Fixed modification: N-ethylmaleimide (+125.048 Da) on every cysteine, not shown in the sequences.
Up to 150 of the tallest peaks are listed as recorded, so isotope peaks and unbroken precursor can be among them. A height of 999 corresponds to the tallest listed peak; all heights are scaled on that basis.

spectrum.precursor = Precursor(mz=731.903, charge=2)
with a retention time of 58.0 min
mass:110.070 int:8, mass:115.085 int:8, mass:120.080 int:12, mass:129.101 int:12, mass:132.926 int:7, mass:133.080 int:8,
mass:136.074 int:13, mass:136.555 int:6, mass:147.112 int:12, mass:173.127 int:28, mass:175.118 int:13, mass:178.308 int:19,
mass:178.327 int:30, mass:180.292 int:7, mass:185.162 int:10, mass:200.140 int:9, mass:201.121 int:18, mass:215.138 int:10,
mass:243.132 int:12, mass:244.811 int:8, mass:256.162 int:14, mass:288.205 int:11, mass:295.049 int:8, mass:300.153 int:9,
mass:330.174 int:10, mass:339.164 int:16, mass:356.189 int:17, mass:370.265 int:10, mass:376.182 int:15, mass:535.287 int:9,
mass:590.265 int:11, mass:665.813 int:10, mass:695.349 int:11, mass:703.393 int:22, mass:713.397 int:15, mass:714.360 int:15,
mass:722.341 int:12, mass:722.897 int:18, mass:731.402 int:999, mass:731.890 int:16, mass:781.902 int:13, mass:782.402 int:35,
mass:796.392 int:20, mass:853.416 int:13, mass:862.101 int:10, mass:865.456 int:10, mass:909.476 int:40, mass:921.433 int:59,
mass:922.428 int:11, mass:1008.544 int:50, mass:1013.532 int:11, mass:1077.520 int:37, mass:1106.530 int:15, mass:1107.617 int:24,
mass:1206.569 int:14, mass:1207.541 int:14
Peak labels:
y1 +R 175.12
y6 695.35
y7 +T 796.39
y8 +L 909.48
y9 +V 1008.54
y10 +V 1107.62
b3 +QNL 356.19
y3-NH3 330.17
b3-NH3 339.16
precursor-H2O^2 722.90
Y immonium 136.07
Proposed sequence: QNLVVLTGYQATR
Confidence: confident
Modifications: none
Formula: C64H107N19O20
Share of listed intensity explained: 12%
Bonds covered: 6 of 12
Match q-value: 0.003
Observed mass: 1461.791 Da
Residues whose order the peaks leave open: Q1-L3, G8-T12

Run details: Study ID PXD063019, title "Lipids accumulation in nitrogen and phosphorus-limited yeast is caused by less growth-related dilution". Organisms in this study: Yarrowia lipolytica and Rhodotorula toruloides. Digest: trypsin. The fragmentation method was HCD.